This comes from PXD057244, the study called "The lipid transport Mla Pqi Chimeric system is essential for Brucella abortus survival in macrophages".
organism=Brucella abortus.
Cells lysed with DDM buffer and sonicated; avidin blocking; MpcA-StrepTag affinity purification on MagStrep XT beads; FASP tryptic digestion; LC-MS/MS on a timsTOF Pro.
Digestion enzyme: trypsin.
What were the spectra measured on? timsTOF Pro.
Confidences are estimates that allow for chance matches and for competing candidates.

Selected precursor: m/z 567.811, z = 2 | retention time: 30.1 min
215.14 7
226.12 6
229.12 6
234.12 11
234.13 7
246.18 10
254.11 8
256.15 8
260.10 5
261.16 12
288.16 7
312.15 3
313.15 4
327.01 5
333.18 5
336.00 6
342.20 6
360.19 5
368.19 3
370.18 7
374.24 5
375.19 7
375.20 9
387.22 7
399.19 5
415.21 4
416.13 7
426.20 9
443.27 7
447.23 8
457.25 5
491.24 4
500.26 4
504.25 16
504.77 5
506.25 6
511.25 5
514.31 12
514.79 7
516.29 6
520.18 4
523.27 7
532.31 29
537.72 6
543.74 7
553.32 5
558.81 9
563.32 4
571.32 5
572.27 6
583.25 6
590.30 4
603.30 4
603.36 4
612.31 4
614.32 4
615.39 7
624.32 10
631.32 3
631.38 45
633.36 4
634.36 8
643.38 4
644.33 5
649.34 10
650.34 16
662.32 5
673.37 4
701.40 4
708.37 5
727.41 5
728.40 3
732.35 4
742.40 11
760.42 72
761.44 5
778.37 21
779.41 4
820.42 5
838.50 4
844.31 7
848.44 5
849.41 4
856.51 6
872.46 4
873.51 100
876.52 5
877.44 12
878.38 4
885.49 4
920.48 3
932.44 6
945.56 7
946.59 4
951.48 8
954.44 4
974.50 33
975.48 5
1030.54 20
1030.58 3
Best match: NFIEVGTQVK [99%]
Molecular formula: C51H83N13O16
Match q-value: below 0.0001
Taxon: Brucella abortus
Measured neutral mass: 1133.607 Da
Ions assigned:
* 234.12 = a2
* 246.18 = y2
* 342.20 = internal-IEV
* 374.24 = y3
* 375.20 = b3
* 504.25 = b4
* 514.31 = y5-H2O
* 532.31 = y5
* 558.81 = precursor-H2O 2+
* 603.30 = b5
* 631.38 = y6
* 742.40 = y7-H2O
* 760.42 = y7
* 873.51 = y8